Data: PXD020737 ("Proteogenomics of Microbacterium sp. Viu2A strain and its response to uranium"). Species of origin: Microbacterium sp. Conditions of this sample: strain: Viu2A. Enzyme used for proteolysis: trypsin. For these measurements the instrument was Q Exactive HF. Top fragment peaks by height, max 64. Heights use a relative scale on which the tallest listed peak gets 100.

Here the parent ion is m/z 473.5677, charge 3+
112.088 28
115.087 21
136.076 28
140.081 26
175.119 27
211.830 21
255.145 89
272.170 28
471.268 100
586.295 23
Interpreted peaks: {"y1 +R": 175.119, "y2 +P": 272.170, "y5 +GAA": 471.268, "y6 +D": 586.295, "y2-NH3": 255.145, "imm(R-NH3)": 112.088, "imm(Y)": 136.076}
Candidates:
#1 EGRGYNRDGAAPR (fairly high)
Theoretical neutral mass: 1417.6811 Da | Precursor error: +0.1 ppm | Intensity explained: 82% | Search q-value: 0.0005